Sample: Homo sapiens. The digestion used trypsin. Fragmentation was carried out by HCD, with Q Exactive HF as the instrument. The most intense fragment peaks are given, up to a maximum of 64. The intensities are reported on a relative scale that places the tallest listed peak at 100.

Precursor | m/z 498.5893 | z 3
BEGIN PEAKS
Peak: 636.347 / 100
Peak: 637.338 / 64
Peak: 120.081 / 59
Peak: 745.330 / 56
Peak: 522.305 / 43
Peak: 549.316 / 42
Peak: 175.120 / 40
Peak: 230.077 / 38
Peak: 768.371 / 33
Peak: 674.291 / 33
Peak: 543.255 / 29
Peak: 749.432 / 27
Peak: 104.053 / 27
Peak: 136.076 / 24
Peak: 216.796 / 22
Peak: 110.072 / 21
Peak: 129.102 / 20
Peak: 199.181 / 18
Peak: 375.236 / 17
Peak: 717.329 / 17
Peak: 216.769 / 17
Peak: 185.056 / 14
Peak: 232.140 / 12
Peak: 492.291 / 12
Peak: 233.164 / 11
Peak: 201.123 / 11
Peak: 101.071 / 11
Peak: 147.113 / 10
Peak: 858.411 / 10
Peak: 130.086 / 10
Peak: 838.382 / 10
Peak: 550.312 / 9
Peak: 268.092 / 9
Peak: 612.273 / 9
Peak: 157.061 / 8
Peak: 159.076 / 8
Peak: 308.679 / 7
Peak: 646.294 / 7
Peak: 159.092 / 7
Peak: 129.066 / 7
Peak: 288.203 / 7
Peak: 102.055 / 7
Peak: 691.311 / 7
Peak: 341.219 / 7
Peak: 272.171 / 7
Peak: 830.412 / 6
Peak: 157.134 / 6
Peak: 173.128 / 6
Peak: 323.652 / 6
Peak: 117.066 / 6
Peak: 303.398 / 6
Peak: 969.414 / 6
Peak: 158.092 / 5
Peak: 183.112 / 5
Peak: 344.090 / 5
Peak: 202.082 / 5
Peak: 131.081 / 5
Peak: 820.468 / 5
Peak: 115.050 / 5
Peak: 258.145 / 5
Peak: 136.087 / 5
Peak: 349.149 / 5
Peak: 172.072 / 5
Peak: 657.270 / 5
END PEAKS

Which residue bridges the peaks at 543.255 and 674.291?
The gap equals 131.036 and corresponds to methionine (M), which has a residue mass of 131.040.

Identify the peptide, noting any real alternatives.
- EREQMAISGGFIR (confidence 0.99)

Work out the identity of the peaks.
175.120: y1 | 288.203: y2 | 492.291: y4 | 549.316: y5 | 636.347: y6 | 749.432: y7 | 820.468: y8 | 543.255: b4 | 674.291: b5 | 745.330: b6 | 858.411: b7 | 158.092: y1-NH3 | 657.270: b5-NH3 | 102.055: a1 | 646.294: a5 | 115.050: internal GG | 173.128: internal IS-CO | 183.112: internal IS-H2O | 201.123: internal IS | 202.082: internal SGG | 258.145: internal ISG | 349.149: internal SGGF | 101.071: Imm-Q | 104.053: Imm-M | 120.081: Imm-F